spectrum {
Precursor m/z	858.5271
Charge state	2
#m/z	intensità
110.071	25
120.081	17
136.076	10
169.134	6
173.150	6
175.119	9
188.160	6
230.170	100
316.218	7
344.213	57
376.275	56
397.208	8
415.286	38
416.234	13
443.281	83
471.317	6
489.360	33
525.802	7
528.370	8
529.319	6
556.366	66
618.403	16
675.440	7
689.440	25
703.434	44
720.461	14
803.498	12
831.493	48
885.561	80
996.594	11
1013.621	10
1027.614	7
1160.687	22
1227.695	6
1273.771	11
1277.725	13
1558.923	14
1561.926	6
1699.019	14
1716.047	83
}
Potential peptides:
* [TMT6plex]-NVIFQPVAELK[TMT6plex], very high
Modified residues: a TMT 6/10/11-plex tag on the N-terminus and a TMT 6/10/11-plex tag on K11 | Elemental formula: C75[13C]8H136N16[15N]2O20 | Monoisotopic mass: 1715.0387 Da | Explained intensity: 85% | Cleavages seen: 9 of 10 | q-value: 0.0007 | From protein: ATP-dependent 6-phosphofructokinase, platelet type (PFKP, Q01813) | Order not fixed by the main ion series: P6-V7
Identified fragments: y1 +K[TMT6plex] at 376.275; y2 +L at 489.360; y3 +E at 618.403; y4 +A at 689.440; y6 +PV at 885.561; y7 +Q at 1013.621; y8 +F at 1160.687; y9 +I at 1273.771; b1 +[TMT6plex]-N at 344.213; b2 +V at 443.281; b3 +I at 556.366; b4 +F at 703.434; b5 +Q at 831.493; b7 +PV at 1027.614; b9 +AE at 1227.695; y7-NH3 at 996.594; a1 at 316.218; a2 at 415.286; a3 at 528.370; a4 at 675.440; a5 at 803.498; parent at 1716.047; PVAE internal at 397.208; immonium F at 120.081; cleaved tag at 230.170

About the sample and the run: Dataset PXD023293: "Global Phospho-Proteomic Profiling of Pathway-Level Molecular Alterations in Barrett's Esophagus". Organism: Homo sapiens. Recorded for this sample: material: esophageal biopsy; multiplexed: Barrett's esophagus, paired adjacent normal and non-Barrett's control biopsies. Proteolytic enzyme: trypsin. These spectra were measured on Q Exactive HF-X. These are deconvoluted peaks, so an ion of higher charge, the precursor included, can appear at its 1+ m/z.